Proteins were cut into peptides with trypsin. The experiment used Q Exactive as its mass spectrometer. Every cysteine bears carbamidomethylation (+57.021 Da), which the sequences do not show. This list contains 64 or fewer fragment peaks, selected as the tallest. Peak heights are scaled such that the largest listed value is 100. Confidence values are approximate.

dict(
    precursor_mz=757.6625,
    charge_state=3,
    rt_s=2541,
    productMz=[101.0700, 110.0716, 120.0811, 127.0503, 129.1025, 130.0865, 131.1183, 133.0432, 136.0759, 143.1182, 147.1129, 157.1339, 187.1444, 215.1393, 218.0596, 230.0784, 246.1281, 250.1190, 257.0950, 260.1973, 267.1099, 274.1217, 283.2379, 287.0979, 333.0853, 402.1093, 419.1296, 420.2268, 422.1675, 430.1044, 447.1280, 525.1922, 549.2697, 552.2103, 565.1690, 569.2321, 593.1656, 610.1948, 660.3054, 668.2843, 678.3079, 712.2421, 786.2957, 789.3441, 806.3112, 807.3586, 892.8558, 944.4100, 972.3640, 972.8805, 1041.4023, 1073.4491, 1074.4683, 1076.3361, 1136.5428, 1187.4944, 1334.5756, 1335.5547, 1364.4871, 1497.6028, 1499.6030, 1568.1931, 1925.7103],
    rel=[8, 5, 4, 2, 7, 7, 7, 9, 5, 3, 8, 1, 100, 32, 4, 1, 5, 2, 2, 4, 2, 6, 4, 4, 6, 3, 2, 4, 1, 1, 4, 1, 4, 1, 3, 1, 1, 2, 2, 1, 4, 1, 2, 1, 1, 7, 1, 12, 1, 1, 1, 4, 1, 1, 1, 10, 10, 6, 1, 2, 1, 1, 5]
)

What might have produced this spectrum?
#1 TIICGDNYFNEHEEECIK (prob. 99%)

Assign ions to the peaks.
110.07: immonium H, 120.08: immonium F, 129.10: y1-H2O, 130.09: y1-NH3, 133.04: immonium C(cam), 136.08: immonium Y, 147.11: y1, 187.14: a2, 215.14: b2, 218.06: internal CG, 230.08: internal DN, 246.13: internal IC-CO, 260.20: y2, 267.11: internal EH, 274.12: internal IC, 287.10: internal GDN, 333.09: internal CGD, 420.23: y3, 447.13: internal CGDN, 525.19: internal EHEE, 549.27: y4, 660.31: b6, 678.31: y5, 789.34: y6-H2O, 807.36: y6, 944.41: y7, 972.36: y15++, 1073.45: y8, 1187.49: y9, 1334.58: y10, 1497.60: y11, 1925.71: y15-H2O

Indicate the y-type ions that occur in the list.
y1, y2, y3, y4, y5, y6, y7, y8, y9, y10, y11 and y15.

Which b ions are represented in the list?
b2 and b6.